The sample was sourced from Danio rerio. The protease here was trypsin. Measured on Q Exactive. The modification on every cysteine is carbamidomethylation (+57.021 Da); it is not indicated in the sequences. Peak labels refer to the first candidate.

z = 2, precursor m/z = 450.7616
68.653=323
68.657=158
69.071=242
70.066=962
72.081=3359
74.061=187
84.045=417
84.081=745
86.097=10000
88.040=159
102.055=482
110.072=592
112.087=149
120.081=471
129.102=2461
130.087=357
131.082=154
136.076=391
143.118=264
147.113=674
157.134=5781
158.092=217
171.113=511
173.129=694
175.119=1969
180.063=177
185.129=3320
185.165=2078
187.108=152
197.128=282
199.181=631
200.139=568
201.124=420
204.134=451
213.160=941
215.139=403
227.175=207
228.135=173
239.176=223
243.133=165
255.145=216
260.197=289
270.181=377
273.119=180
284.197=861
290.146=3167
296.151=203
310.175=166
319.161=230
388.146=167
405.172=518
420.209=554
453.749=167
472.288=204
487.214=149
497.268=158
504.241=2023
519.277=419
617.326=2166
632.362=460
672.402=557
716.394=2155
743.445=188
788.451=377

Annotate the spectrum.
175.119 = y1 +R, 290.146 = y2 +D, 405.172 = y3 +D, 504.241 = y4 +V, 617.326 = y5 +I, 716.394 = y6 +V, 185.129 = b2 +AI, 284.197 = b3 +V, 158.092 = y1-NH3, 273.119 = y2-NH3, 388.146 = y3-NH3, 487.214 = y4-NH3, 157.134 = a2, 185.165 = int(IV-CO), 213.160 = int(IV), 72.081 = imm. V, 86.097 = imm. L/I, 88.040 = imm. D, 112.087 = imm. R-NH3

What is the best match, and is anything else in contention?
AIVIVDDR
Estimated probability: 99%
Another precursor seems to contribute: IGVLVTDGK, 2+, precursor 451.27. Ions: 147.113 = y1, 171.113 = b2, 204.134 = y2, 270.181 = b3, 319.161 = y3, 420.209 = y4, 519.277 = y5, 632.362 = y6, 788.451 = y8